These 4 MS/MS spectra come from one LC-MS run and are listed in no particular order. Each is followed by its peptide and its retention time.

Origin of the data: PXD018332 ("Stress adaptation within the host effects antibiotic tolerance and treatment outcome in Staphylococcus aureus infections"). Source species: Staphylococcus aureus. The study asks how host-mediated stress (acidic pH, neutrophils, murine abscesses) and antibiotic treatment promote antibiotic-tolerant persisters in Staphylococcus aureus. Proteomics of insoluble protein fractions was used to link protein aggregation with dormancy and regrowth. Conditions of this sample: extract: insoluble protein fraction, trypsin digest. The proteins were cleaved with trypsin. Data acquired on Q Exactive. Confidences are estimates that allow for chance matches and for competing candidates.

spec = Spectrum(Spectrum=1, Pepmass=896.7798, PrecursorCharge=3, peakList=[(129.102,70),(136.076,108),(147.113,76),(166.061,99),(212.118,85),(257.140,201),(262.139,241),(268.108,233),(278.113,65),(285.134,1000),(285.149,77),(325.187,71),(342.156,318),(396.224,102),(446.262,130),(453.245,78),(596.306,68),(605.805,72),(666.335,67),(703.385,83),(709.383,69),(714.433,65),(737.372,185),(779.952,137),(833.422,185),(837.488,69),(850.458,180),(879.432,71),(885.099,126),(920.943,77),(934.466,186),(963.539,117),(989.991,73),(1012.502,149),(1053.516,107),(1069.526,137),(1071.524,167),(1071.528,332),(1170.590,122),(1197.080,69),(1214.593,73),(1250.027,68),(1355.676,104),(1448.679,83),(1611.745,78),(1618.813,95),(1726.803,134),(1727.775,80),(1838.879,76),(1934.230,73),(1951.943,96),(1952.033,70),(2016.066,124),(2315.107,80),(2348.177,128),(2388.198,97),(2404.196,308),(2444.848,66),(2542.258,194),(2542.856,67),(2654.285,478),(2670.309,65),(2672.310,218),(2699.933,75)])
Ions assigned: 129.102: y(1)-H2O | 136.076: Imm-Y | 147.113: y(1) | 257.140: a(2) | 262.139: y(2) | 278.113: int(NY) | 285.134: b(2) | 325.187: int(PLN) | 342.156: b(3) | 396.224: int(PLNA) | 446.262: y(4) | 666.335: b(6) | 737.372: b(7) | 833.422: y(7) | 850.458: b(8) | 934.466: y(8) | 963.539: b(9) | 1053.516: y(9)-H2O | 1071.524: y(9) | 1170.590: y(10) | 1355.676: b(12) | 1448.679: y(12) | 1611.745: y(13) | 1838.879: y(15) | 1951.943: y(16) | 2404.196: y(21)
Sequences that fit:
- FHGPLNALINYDYVHTMQQAIDK - 99%
RT (min): 71.0

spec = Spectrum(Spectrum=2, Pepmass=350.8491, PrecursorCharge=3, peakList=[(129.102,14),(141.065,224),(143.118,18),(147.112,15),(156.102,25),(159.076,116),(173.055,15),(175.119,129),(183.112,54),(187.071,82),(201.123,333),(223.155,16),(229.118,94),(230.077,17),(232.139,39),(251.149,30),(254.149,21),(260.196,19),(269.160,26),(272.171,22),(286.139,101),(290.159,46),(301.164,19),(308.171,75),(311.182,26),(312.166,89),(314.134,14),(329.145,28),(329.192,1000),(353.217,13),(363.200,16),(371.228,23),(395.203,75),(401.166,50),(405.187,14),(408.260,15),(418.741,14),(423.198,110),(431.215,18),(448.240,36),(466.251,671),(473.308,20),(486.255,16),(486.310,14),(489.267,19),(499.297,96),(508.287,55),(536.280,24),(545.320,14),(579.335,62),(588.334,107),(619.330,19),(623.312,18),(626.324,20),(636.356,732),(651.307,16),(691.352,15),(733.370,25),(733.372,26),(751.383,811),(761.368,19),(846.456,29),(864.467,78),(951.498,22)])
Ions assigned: 159.076: a(2) | 173.055: int(DG) | 175.119: y(1) | 187.071: b(2) | 201.123: int(DI-CO) | 223.155: int(LH-CO) | 229.118: int(DI) | 232.139: y(2) | 251.149: int(LH) | 286.139: int(IDG) | 308.171: int(GLH) | 311.182: y(3)-H2O | 312.166: y(3)-NH3 | 329.192: y(3) | 401.166: int(DIDG) | 423.198: int(DGLH) | 448.240: y(4)-H2O | 466.251: y(4) | 579.335: y(5) | 619.330: y(6)-NH3 | 636.356: y(6) | 733.372: y(7)-H2O | 751.383: y(7) | 846.456: y(8)-H2O | 864.467: y(8)
Sequences that fit:
- ADIDGLHPGR - 99%
RT (min): 24.7

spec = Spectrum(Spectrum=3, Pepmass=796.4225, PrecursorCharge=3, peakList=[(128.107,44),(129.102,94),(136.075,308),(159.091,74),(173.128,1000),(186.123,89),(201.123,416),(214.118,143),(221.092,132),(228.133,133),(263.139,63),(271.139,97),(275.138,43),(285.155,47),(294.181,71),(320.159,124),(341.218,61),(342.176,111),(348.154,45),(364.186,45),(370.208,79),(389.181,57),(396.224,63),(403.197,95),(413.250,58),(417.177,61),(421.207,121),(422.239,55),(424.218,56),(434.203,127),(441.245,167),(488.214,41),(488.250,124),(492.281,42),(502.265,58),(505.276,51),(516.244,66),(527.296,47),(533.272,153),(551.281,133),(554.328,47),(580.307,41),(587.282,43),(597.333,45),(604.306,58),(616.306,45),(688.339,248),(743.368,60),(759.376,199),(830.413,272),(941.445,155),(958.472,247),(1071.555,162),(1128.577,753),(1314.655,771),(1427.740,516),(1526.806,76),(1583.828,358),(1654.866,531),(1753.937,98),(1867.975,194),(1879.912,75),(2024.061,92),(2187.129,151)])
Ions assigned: 129.102: y(1)-H2O | 136.075: Imm-Y | 159.091: Imm-W | 173.128: a(2) | 186.123: int(VN-CO) | 201.123: b(2) | 214.118: int(VN) | 221.092: int(YG) | 228.133: int(VAG) | 263.139: int(VY) | 271.139: int(GVN) | 285.155: int(NVA) | 294.181: y(2) | 320.159: int(VYG) | 341.218: int(AGVL) | 342.176: int(NVAG) | 364.186: b(3) | 370.208: int(GVNV) | 403.197: b(4)-H2O | 421.207: b(4) | 422.239: y(3) | 434.203: int(YGVN) | 502.265: b(5)-H2O | 533.272: y(4)-H2O | 551.281: y(4) | 616.306: b(6)-H2O | 688.339: y(5) | 759.376: y(6) | 830.413: y(7) | 941.445: y(8)-NH3 | 958.472: y(8) | 1071.555: y(9) | 1128.577: y(10) | 1314.655: y(11) | 1427.740: y(12) | 1526.806: y(13) | 1583.828: y(14) | 1654.866: y(15) | 1753.937: y(16) | 1867.975: y(17) | 2024.061: y(19) | 2187.129: y(20)
Sequences that fit:
- TVYGVNVAGVLWGIQAAHEQFK - 99%
RT (min): 78.0

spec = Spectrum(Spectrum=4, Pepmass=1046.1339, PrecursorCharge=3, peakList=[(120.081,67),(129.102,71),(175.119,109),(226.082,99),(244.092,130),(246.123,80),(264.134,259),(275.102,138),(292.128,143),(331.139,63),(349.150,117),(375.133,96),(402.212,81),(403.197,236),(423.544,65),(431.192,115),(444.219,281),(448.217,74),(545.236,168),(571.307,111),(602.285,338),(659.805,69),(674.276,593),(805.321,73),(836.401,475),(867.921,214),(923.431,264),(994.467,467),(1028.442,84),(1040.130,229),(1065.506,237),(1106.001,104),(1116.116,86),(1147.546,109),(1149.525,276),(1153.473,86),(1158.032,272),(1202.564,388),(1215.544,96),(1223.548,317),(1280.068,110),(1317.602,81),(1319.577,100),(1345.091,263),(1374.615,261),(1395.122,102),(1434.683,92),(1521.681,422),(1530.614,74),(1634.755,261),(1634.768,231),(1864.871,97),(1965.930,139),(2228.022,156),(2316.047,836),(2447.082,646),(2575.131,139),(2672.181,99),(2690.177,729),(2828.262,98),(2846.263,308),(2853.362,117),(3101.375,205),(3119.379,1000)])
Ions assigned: 120.081: Imm-F | 175.119: y(1) | 226.082: int(NE-H2O) | 244.092: int(NE) | 264.134: a(2) | 275.102: b(2)-NH3 | 292.128: b(2) | 331.139: b(3)-H2O | 349.150: b(3) | 375.133: int(NEM) | 431.192: b(4)-NH3 | 444.219: y(4) | 448.217: b(4) | 545.236: b(5)-NH3 | 602.285: y(6) | 674.276: b(6)-NH3 | 805.321: b(7)-NH3 | 836.401: y(8) | 923.431: y(9) | 994.467: y(10) | 1040.130: precursor-H2O 3+ | 1065.506: y(11) | 1106.001: y(21)-NH3 2+ | 1149.525: y(22)-NH3 2+ | 1158.032: y(22) 2+ | 1202.564: y(12) | 1223.548: y(23) 2+ | 1317.602: y(13) | 1345.091: y(25) 2+ | 1374.615: y(14) | 1521.681: y(15) | 1634.768: y(16) | 1864.871: y(18) | 1965.930: y(19) | 2228.022: y(21) | 2575.131: y(24)
Sequences that fit:
- QYGVNEMSFDTMVLFGDHAASPHGTPGDR - 99%
RT (min): 67.0